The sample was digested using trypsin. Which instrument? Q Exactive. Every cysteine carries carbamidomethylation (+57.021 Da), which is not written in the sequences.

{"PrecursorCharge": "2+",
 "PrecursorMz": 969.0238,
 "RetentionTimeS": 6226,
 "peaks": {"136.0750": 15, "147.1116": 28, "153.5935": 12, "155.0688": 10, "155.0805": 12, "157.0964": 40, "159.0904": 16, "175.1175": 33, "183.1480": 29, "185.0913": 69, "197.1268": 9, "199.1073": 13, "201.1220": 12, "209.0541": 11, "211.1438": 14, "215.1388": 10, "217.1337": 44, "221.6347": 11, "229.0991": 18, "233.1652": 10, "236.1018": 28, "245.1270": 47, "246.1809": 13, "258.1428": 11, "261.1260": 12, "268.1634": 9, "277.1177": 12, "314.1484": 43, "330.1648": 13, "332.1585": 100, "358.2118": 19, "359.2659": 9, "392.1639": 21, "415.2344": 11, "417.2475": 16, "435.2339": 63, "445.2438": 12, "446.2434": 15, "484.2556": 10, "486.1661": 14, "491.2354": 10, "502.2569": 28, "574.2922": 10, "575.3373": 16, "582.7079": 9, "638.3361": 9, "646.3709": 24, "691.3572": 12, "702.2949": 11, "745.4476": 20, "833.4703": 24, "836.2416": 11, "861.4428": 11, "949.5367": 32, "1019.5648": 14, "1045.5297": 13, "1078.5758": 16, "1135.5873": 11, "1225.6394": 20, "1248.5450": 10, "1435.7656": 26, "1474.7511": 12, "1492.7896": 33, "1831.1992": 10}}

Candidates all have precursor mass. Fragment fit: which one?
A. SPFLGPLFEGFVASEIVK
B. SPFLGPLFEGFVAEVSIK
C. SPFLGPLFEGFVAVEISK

A: SPFLGPLFEGFVASEIVK. Matched b and y ion counts: 16 for A, 14 for B and 14 for C.

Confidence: 99%
Interpreted peaks: y1 +K 147.1116, y2 +V 246.1809, y3 +I 359.2659, y5 +SE 575.3373, y6 +A 646.3709, y7 +V 745.4476, y9 +GF 949.5367, y10 +E 1078.5758, y11 +F 1225.6394, y13 +PL 1435.7656, y14 +G 1492.7896, b2 +SP 185.0913, b3 +F 332.1585, b4 +L 445.2438, b5 +G 502.2569, b10 1045.5297, b3-18 314.1484, b5-18 484.2556, a2 157.0964, a4 417.2475, int. GP 155.0805, int. PL-28 183.1480, int. PL 211.1438, int. PF-28 217.1337, int. PF 245.1270, int. VAS 258.1428, int. LGP 268.1634, int. FE 277.1177, int. SEI 330.1648, int. PFL 358.2118, int. PFLG 415.2344